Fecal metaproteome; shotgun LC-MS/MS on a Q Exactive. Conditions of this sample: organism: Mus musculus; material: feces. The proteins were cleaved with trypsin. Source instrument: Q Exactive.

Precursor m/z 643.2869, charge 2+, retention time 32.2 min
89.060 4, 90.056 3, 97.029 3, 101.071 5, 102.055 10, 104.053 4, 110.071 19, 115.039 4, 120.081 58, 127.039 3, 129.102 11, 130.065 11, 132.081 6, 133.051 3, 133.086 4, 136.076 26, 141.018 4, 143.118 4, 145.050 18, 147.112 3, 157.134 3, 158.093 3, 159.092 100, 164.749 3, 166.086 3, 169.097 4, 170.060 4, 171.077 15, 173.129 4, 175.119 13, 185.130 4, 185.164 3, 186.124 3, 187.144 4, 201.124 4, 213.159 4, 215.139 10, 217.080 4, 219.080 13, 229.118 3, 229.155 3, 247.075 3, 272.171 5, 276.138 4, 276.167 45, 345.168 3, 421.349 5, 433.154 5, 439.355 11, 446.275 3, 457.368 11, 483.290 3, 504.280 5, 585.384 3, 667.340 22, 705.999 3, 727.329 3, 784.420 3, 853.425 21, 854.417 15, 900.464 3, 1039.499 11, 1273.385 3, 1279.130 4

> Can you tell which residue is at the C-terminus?
Residue: arginine (R).

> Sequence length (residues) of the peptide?
Length: 9 residues.

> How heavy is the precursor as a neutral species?
Using (m/z − 1.00728) × 2, the mass is 1284.559 Da.

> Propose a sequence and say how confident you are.
DMWWYLDTR (0.99)

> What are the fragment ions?
104.053	immonium M
136.076	immonium Y
158.093	y1-NH3
159.092	immonium W
175.119	y1
201.124	internal-LD-CO
217.080	internal-DT
219.080	a2
229.118	internal-LD
247.075	b2
276.167	y2
433.154	b3
504.280	y4
667.340	y5
853.425	y6
1039.499	y7

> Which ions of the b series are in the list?
b2 and b3.